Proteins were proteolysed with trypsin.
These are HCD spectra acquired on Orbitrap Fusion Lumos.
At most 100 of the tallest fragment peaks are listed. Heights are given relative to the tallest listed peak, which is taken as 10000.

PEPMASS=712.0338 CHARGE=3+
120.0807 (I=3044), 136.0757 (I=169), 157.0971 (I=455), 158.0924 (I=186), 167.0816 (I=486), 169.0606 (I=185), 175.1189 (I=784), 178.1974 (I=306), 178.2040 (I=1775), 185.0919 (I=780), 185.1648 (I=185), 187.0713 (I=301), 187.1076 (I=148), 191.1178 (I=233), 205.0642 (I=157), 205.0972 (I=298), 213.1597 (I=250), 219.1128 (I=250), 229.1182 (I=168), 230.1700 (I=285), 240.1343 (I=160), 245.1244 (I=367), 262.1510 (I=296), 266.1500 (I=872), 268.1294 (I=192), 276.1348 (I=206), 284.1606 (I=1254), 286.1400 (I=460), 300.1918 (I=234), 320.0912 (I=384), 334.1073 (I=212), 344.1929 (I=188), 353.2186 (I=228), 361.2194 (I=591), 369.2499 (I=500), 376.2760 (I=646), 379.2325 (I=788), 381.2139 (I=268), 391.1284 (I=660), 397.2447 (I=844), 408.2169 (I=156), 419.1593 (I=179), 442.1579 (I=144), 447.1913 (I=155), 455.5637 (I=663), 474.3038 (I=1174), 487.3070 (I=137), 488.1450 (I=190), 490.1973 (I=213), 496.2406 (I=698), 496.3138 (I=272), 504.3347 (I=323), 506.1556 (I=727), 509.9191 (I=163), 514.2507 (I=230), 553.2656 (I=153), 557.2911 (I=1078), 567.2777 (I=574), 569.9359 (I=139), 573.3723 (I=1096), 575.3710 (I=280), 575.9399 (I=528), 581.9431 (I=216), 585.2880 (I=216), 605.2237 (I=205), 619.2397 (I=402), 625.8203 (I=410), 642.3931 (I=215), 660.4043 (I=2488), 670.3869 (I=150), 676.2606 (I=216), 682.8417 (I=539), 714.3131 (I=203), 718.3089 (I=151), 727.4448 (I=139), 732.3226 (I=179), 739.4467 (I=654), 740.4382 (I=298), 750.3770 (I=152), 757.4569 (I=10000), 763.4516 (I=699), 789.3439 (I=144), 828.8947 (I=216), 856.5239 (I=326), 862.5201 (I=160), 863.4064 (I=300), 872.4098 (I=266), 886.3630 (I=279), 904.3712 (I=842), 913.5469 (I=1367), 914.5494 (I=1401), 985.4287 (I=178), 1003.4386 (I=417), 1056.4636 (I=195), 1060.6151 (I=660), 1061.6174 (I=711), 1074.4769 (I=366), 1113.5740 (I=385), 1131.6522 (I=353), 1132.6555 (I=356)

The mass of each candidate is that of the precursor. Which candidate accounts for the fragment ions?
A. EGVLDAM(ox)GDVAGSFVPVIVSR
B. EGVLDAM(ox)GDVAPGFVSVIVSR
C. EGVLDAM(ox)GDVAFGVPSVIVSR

C, sequence EGVLDAM(ox)GDVAFGVPSVIVSR. Matched b and y ions by option: 16 for A, 17 for B and 21 for C.

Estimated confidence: 0.99
Marked peaks:
120.0807 → F immonium
157.0971 → internal-GV
158.0924 → y1-NH3
167.0816 → internal-PS-H2O
169.0606 → b2-H2O
175.1189 → y1
185.0919 → internal-PS
185.1648 → internal-VL-CO
187.0713 → b2
187.1076 → internal-SV
191.1178 → internal-AF-CO
205.0642 → internal-M(ox)G
205.0972 → internal-FG
213.1597 → internal-VL
219.1128 → internal-AF
229.1182 → internal-LD
245.1244 → y2-NH3
262.1510 → y2
266.1500 → internal-VPS-H2O
268.1294 → b3-H2O
276.1348 → internal-AFG
284.1606 → internal-VPS
286.1400 → b3
300.1918 → internal-SVI
320.0912 → internal-M(ox)GD
334.1073 → internal-DAM(ox)
344.1929 → y3-NH3
361.2194 → y3
379.2325 → y7 2+
381.2139 → b4-H2O
391.1284 → internal-DAM(ox)G
397.2447 → internal-PSVI
419.1593 → internal-M(ox)GDV
447.1913 → internal-LDAM(ox)
474.3038 → y4
496.2406 → b5-H2O
496.3138 → internal-PSVIV
514.2507 → b5
557.2911 → a6
567.2777 → b6-H2O
573.3723 → y5
585.2880 → b6
642.3931 → y6-H2O
660.4043 → y6
714.3131 → b7-H2O
732.3226 → b7
739.4467 → y7-H2O
757.4569 → y7
789.3439 → b8
856.5239 → y8
886.3630 → b9-H2O
904.3712 → b9
913.5469 → y9
914.5494 → y9 isotope
985.4287 → b10-H2O
1003.4386 → b10
1056.4636 → b11-H2O
1060.6151 → y10
1061.6174 → y10 isotope
1074.4769 → b11
1131.6522 → y11
1132.6555 → y11 isotope